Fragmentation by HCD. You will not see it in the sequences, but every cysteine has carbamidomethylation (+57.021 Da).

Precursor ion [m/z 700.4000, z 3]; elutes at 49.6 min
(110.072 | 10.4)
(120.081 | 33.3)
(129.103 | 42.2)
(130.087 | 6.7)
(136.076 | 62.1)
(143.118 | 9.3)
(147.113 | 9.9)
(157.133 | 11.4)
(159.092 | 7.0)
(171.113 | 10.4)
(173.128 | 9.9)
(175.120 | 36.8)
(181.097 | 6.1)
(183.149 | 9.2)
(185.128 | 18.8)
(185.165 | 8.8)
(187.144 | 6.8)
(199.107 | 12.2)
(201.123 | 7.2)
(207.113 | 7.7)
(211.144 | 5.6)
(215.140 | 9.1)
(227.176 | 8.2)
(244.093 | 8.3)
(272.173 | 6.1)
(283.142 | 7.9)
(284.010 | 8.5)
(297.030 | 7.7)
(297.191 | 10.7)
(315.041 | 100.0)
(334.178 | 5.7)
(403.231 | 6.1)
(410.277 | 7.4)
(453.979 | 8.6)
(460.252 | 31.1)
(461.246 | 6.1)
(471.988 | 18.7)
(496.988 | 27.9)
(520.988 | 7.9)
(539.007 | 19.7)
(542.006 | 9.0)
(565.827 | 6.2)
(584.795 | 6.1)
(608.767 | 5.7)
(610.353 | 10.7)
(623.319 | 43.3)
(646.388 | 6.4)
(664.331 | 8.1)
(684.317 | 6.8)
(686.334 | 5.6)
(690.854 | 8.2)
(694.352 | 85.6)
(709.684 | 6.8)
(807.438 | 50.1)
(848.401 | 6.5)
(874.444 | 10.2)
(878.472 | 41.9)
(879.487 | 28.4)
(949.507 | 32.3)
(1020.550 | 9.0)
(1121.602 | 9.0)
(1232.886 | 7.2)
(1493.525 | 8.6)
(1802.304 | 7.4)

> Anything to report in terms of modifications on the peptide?
No modification to report.

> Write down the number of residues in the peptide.
20 amino acid residues.

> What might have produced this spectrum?
KVLPIINEATAAAIAYGLDR - 0.99

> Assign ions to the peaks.
694.352 [y(6)]; 136.076 [immonium Y]; 807.438 [y(7)]; 623.319 [y(5)]; 878.472 [y(8)]; 175.120 [y(1)]; 949.507 [y(9)]; 460.252 [y(4)]; 1121.602 [y(11)]; 1020.550 [y(10)]; 403.231 [y(3)]; 334.178 [int YGL]; 211.144 [b(2)-NH3]

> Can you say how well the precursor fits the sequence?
-0.2 ppm, based on a calculated m/z of 700.4002.

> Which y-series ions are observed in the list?
y1, y3, y4, y5, y6, y7, y8, y9, y10 and y11.